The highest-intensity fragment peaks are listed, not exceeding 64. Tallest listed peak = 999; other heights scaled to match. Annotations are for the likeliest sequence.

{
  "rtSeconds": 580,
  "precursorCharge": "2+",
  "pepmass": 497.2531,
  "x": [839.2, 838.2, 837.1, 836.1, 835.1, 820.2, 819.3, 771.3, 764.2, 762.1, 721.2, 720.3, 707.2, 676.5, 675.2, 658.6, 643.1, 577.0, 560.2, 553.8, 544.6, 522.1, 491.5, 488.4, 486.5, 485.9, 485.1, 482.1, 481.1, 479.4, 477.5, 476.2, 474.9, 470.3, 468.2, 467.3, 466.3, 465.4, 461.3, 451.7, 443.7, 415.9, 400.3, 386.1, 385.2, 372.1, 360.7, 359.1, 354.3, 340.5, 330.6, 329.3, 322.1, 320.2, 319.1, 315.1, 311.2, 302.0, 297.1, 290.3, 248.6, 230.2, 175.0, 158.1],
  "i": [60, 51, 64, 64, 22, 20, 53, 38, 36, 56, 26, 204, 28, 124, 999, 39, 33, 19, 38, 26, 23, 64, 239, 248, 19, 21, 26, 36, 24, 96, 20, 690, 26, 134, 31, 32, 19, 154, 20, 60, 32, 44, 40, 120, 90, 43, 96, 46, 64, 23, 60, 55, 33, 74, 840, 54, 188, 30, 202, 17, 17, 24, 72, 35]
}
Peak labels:
mz,ion
175.0,y1
319.1,y3
707.2,y6
400.3,b2
560.2,b3
675.2,b4
819.3,b6
158.1,y1-NH3
488.4,precursor-H2O^2
820.2,b6 isotope
Sequence: [TMT6plex]-GIC[Carbamidomethyl]DSGR
Confidence: 95%
Modifications: a TMT 6/10/11-plex tag on the N-terminus and carbamidomethylation on C3
Chemical formula: C36[13C]4H69N12[15N]O14S
Mass error: +0.4 ppm
Share of listed intensity explained: 38%
Backbone bonds with an ion: 5 of 6
Organism: Mus musculus
Neutral mass: 992.492 Da
Stretches of unproven order: S5-G6

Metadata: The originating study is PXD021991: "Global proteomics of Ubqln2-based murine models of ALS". Organisms in this study: Homo sapiens and Mus musculus. The sample: material: hippocampus; tmt channels: Ubqln2 knockout and wild type littermates mixed; method: TMT10-plex SPS-MS3, Orbitrap Fusion; fraction: 10. The proteins had been digested by trypsin. The fragments were produced by CID. Fragments were measured at unit resolution, so match them within 0.5 m/z.